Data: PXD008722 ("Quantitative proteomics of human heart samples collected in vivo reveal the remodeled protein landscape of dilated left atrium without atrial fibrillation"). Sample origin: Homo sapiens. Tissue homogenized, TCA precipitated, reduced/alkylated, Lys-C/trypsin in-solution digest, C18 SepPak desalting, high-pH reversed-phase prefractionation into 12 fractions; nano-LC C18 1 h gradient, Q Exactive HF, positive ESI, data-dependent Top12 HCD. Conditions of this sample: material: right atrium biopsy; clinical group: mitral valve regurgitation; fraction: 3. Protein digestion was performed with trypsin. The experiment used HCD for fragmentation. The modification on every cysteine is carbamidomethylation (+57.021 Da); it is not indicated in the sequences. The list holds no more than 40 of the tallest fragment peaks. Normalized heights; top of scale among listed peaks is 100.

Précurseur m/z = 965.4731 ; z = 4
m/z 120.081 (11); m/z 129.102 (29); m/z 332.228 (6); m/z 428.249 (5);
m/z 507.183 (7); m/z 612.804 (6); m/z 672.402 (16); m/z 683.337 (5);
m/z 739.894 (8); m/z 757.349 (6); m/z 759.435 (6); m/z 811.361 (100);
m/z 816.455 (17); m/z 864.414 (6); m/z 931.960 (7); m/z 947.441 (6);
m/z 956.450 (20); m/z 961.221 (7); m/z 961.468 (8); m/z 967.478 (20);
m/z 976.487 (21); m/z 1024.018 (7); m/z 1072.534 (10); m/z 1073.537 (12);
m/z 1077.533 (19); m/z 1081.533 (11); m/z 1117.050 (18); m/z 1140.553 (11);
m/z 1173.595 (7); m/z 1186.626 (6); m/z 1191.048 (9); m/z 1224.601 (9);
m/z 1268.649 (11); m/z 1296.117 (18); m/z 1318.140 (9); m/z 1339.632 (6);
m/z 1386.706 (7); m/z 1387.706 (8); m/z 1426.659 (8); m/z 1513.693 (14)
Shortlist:
* KEGITGPPADSSKPIGPDDAIDALSSDFTCGSPTAAGKK (confidence 99%)
Modifications: only the fixed ones
Monoisotopic mass: 3857.8629 Da
Error: +0.1 ppm
Protein: Calpastatin (CAST, P20810)
Residues the ladder does not order: K1-I4, T5-S12, P14-I15, G16-D19, P33-A36, G37-K39
Interpreted peaks: y3 at 332.228, y7 at 672.402, y8 at 759.435, y9 at 816.455, y10 at 976.487, y11 at 1077.533, y12 at 1224.601, y12^2+ at 612.804, y13 at 1339.632, y14 at 1426.659, y15 at 1513.693, y15^2+ at 757.349, y24^2+ at 1191.048, y26^2+ at 1296.117, y26^3+ at 864.414, b4 at 428.249, b12 at 1140.553, b13 at 1268.649, b15^2+ at 739.894, b19^2+ at 931.960, b20^2+ at 967.478, b21^2+ at 1024.018, b22^2+ at 1081.533, b23^2+ at 1117.050, b24^2+ at 1173.595, b27^2+ at 1318.140, y1-H2O at 129.102, b22-H2O^2+ at 1072.534, precursor-NH3^4+ at 961.221, Imm-F at 120.081, precursor-NH3^4+ iso1 at 961.468